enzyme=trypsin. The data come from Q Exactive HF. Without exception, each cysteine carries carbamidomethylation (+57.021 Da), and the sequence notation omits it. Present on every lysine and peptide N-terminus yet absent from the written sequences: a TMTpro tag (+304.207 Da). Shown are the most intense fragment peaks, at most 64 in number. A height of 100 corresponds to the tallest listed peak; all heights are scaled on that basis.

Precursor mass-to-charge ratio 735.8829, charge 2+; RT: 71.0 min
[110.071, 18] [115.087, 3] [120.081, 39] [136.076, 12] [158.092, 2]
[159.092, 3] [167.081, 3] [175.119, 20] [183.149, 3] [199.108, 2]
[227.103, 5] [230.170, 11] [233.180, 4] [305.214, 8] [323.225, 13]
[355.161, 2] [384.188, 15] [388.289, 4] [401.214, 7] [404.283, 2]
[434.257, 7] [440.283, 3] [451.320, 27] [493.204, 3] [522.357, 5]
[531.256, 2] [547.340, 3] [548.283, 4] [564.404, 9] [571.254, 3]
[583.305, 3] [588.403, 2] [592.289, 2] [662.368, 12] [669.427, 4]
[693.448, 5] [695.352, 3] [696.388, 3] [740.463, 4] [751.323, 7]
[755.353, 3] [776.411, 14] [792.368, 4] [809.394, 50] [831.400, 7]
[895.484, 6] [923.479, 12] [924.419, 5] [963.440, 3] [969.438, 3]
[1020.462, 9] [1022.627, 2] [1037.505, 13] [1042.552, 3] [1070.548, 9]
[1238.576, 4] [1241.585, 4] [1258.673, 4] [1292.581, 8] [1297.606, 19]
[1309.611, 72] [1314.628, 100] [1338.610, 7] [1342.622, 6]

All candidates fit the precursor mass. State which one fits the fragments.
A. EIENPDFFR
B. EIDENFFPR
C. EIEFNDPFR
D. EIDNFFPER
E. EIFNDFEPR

Best fit: D
Matching b and y ions: 5 for A, 7 for B, 5 for C, 13 for D and 9 for E.

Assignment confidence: 99%
Ions assigned: 175.119 = y1, 401.214 = y3, 548.283 = y4, 695.352 = y5, 809.394 = y6, 924.419 = y7, 1037.505 = y8, 434.257 = b1, 547.340 = b2, 662.368 = b3, 776.411 = b4, 923.479 = b5, 1070.548 = b6, 158.092 = y1-NH3, 384.188 = y3-NH3, 531.256 = y4-NH3, 792.368 = y6-NH3, 895.484 = a5, 1042.552 = a6, 120.081 = imm. F, 305.214 = intact tag